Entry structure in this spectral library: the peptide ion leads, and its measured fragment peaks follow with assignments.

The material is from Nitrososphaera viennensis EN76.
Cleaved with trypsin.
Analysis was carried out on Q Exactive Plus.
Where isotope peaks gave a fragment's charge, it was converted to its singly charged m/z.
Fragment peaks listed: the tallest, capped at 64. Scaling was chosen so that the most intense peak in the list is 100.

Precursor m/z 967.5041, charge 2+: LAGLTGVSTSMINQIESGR
1933.97;6
1915.99;2
1682.87;3
1579.77;41 = y15
1561.76;3 = y15-H2O
1478.73;47 = y14
1460.71;2 = y14-H2O
1440.73;3
1421.70;16 = y13
1322.64;100 = y12
1304.63;6 = y12-H2O
1286.62;5
1277.69;2
1235.60;28 = y11
1134.56;26 = y10
1047.53;14 = y9
916.48;14 = y8
803.40;22 = y7
689.36;5 = y6
681.40;2 = b8-H2O
612.37;6 = b7
594.36;7 = b7-H2O
584.38;7 = a7
567.35;2
561.30;7 = y5
513.30;5 = b6
510.33;3
499.29;9
495.29;3 = b6-H2O
485.31;3 = a6
481.28;7
471.29;5
468.28;2
456.28;4 = b5
448.22;15 = y4
438.27;4 = b5-H2O
428.29;2 = a5
411.26;3
409.28;3
400.21;3
382.21;4
371.22;2
355.23;4 = b4
347.18;2
343.20;6 = internal AGLT
329.18;3 = internal GLTG
327.24;17 = a4
326.21;2
325.19;8
319.17;13 = y3
311.17;3
298.17;2
272.16;7 = internal GLT
258.14;3 = internal TGV
254.15;3 = internal GLT-H2O
252.11;5
242.15;29 = b3
232.14;3 = y2
215.14;2 = internal LT
185.13;8 = b2
175.12;3 = y1
171.11;2 = internal GL
157.13;4 = a2
143.12;3 = internal GL-CO
P(correct): 99%

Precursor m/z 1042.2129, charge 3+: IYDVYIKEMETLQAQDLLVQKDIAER
2940.10;3
2084.12;100
2020.14;44
1752.95;3
1498.81;4 = y13
1453.66;20
1338.64;7
1317.70;5 = y22++
1299.73;7 = y11
1267.59;8 = b10-NH3
1184.68;4 = y10
1180.12;6
1154.52;30
1090.52;11
1071.61;9 = y9
1007.49;6
959.55;4
958.53;7 = y8
880.43;4
859.47;12 = y7
766.34;5
731.40;8 = y6
728.38;3
654.31;6 = b5
637.29;3
630.34;33
598.34;7
517.19;6
508.25;8
491.25;11 = b4
488.29;3 = y4
481.73;3
463.26;3 = a4
392.18;16 = b3
375.20;3 = y3
359.12;4
315.16;5
277.15;4 = b2
249.16;5 = a2
230.17;2
223.61;3
P(correct): 99%